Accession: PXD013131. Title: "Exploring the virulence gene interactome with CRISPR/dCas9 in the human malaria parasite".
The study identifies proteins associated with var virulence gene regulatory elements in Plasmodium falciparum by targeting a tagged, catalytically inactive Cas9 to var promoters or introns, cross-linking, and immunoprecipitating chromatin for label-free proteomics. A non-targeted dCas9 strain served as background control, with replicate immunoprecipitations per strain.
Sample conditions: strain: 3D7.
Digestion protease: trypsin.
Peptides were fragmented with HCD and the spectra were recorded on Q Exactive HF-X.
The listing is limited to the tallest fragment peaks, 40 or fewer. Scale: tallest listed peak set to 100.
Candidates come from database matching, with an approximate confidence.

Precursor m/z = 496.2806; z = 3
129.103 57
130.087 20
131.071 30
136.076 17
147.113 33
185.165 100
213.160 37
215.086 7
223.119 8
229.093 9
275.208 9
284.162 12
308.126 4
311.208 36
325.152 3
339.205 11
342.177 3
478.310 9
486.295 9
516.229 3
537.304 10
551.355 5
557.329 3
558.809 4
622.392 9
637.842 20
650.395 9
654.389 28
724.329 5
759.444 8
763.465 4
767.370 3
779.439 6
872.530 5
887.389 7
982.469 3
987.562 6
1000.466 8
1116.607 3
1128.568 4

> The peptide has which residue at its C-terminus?
Lysine, symbol K.

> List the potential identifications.
VLGTEDLHAYLKK [99%]

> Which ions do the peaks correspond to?
y1-H2O at 129.10 | y1-NH3 at 130.09 | immonium Y at 136.08 | y1 at 147.11 | a2 at 185.17 | b2 at 213.16 | y2 at 275.21 | y4 at 551.36 | y9^2+ at 558.81 | y5 at 622.39 | y11^2+ at 637.84 | y6 at 759.44 | y7 at 872.53 | y8 at 987.56 | y9 at 1116.61

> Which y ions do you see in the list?
y1, y2, y4, y5, y6, y7, y8, y9 and y11.

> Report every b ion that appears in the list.
b2.

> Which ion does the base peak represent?
m/z 185.165 = a2; the first 2 residues (VL), charge 1+, minus CO.

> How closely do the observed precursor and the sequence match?
Calc. m/z 496.2803, error +0.6 ppm.